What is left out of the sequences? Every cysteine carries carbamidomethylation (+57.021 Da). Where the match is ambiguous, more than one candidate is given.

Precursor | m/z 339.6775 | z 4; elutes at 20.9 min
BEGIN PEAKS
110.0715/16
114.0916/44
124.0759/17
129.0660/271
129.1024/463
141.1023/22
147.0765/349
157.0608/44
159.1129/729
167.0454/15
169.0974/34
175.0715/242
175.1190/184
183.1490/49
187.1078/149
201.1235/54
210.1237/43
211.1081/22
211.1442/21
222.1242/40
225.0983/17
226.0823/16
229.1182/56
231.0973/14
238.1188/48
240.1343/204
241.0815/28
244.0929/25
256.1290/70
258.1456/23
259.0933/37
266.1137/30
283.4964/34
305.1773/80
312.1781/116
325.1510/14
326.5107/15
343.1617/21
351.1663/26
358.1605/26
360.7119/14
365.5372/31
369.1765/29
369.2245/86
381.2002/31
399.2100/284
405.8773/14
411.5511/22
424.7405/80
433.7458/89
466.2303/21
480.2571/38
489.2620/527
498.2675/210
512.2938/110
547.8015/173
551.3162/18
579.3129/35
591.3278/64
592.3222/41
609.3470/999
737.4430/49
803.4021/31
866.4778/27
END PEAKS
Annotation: {"175.1190": "y1", "312.1781": "y2", "399.2100": "y3", "512.2938": "y4", "609.3470": "y5", "305.1773": "y5^2", "737.4430": "y6", "369.2245": "y6^2", "866.4778": "y7", "433.7458": "y7^2", "498.2675": "y8^2", "547.8015": "y9^2", "365.5372": "y9^3", "175.0715": "b2", "381.2002": "y3-H2O", "592.3222": "y5-NH3", "360.7119": "y6-NH3^2", "424.7405": "y7-H2O^2", "489.2620": "y8-H2O^2", "157.0608": "b2-H2O", "244.0929": "b3-H2O", "343.1617": "b4-H2O", "147.0765": "a2", "159.1129": "internal-SV-CO", "169.0974": "internal-SV-H2O", "183.1490": "internal-PL-CO", "187.1078": "internal-SV", "201.1235": "internal-LS", "211.1081": "internal-VE-H2O", "211.1442": "internal-PL", "225.0983": "internal-SH", "229.1182": "internal-VE", "231.0973": "internal-EE-CO", "240.1343": "internal-EK-H2O", "241.0815": "internal-EE-H2O", "258.1456": "internal-EK", "259.0933": "internal-EE", "358.1605": "internal-VEE", "110.0715": "immonium H"}
Possible identities:
1) SSSVEEKPLSHR (0.99)
Mods: none; Chemical formula: C56H94N18O21; Calculated mass: 1354.6841 Da; Error: -2.4 ppm; Backbone bonds with an ion: 10 of 11; From protein: Serine/threonine-protein phosphatase 2A regulatory subunit B'' subunit alpha (PPP2R3A, Q06190); Location: 179-190; Neutral mass: 1354.681 Da; Order taken from the database: none

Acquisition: This sample is of Homo sapiens origin. Proteolytic enzyme: trypsin. Fragmentation | HCD.